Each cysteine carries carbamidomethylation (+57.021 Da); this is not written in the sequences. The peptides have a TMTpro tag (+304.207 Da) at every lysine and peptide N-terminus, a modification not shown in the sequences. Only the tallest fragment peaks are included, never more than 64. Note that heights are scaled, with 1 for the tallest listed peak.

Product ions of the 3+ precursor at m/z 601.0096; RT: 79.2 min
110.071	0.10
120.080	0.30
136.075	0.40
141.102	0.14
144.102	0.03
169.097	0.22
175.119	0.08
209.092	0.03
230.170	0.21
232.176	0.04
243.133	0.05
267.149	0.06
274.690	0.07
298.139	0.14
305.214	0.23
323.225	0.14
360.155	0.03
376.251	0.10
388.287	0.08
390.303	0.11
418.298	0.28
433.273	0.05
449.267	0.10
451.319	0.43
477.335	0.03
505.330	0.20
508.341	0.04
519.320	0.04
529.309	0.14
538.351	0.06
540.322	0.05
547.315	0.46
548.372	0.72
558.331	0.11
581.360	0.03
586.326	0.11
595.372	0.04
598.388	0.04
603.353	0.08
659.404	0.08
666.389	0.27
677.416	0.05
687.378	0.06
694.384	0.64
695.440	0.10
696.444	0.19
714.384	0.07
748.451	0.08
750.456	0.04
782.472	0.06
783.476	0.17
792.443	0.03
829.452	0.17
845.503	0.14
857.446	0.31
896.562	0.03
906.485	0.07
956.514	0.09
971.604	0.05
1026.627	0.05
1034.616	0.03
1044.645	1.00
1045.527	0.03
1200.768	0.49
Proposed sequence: AGNFYVPAEPK
Confidence: 0.99
Matched intensity: 53%
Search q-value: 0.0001
Protein: Large ribosomal subunit protein uL30 (Rpl7, P14148)
Protein positions: 100-110
Measured neutral mass: 1800.007 Da
Order not fixed by the main ion series: none
Peak labels:
548.372  y2
694.384  b4
547.315  b3
451.319  y1
136.075  Imm-Y
857.446  b5
120.080  Imm-F
666.389  a4
305.214  intact tag
169.097  PA internal
829.452  a5
845.503  y5
298.139  PAE internal
529.309  b3-18
141.102  PA-28 internal
376.251  b1
956.514  b6
748.451  y4
659.404  y3-18
274.690  y2(2+)
677.416  y3
433.273  b2
519.320  a3

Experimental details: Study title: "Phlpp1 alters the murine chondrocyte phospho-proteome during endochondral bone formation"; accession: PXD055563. This one is from Mus musculus. The digesting enzyme was trypsin. For these measurements the instrument was Orbitrap Fusion Lumos.